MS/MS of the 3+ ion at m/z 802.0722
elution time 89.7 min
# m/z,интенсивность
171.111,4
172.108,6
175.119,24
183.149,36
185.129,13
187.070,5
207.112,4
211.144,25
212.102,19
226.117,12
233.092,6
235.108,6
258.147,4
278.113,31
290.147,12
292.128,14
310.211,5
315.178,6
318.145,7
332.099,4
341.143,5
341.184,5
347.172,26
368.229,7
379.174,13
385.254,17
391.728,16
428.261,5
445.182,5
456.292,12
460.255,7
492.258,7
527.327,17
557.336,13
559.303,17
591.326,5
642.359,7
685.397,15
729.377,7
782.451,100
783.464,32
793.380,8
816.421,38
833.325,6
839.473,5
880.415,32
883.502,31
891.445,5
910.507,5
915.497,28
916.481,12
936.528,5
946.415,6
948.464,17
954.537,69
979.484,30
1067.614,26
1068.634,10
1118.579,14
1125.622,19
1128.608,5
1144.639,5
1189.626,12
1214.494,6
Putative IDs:
  YNIQC(cam)NGIGPGYIATPQTAPLR (confidence 60%)
  YNIQC(cam)NGLGPGYIATPQTAPLR (confidence 25%)
The sequence fits with Ile and with Leu.
Observed mass: 2403.195 Da
Peaks accounted for for the leading candidate: 782.451 y7, 954.537 y9, 278.113 b2, 883.502 y8, 1067.614 y10, 175.119 y1, 212.102 int(GPG), 385.254 y3, 391.728 y7^2, 685.397 y6, 557.336 y5, 456.292 y4, 318.145 int(PGY), 368.229 y3-17, 946.415 b8-17, 833.325 b7-17, 445.182 int(C(cam)NGI), 936.528 y9-18, 332.099 int(C(cam)NG)

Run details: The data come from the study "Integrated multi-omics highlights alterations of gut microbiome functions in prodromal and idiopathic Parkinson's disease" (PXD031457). Recorded for this sample: organism: human gut metagenome; material: feces. Digestion protease: trypsin. The experiment used Q Exactive HF as its mass spectrometer.